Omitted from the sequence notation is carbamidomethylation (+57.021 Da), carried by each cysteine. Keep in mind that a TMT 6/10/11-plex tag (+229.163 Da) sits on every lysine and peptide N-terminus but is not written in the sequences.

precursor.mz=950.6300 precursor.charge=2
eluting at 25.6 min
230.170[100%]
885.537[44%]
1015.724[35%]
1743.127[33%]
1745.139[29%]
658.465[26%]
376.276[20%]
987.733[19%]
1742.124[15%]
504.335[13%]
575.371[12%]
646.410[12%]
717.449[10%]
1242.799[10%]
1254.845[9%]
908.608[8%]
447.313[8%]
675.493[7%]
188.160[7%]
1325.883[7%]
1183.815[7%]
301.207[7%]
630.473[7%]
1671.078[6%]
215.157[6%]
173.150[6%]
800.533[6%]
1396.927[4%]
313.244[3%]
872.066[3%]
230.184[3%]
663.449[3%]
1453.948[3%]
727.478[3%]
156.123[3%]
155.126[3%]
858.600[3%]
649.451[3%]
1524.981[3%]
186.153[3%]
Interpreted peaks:
| m/z | ion |
|---|---|
| 230.170 | intact tag |
| 301.207 | b1 |
| 376.276 | y1 |
| 447.313 | y2 |
| 504.335 | y3 |
| 575.371 | y4 |
| 630.473 | a2 |
| 646.410 | y5 |
| 658.465 | b2 |
| 663.449 | b7++ |
| 717.449 | y6 |
| 727.478 | b9++ |
| 800.533 | y10++ |
| 885.537 | y8 |
| 987.733 | a3 |
| 1015.724 | b3 |
| 1183.815 | b5 |
| 1242.799 | y9 |
| 1254.845 | b6 |
| 1325.883 | b7 |
| 1396.927 | b8 |
| 1453.948 | b9 |
| 1524.981 | b10 |
Best candidate: AKKPAAAAGAK
P(correct): 99%
Molecular formula: C75[13C]16H158N18[15N]4O20
Monoisotopic mass: 1899.2441 Da
Cleavages seen: 9 of 10
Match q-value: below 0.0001

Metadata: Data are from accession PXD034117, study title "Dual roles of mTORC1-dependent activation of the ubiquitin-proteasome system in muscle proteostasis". Organism of origin: Mus musculus. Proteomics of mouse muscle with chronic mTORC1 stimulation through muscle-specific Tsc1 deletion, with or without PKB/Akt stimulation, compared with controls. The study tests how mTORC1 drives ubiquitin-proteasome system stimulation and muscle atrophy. Recorded for this sample: material: skeletal muscle. Digestion protease: trypsin. Instrument of acquisition: Q Exactive HF.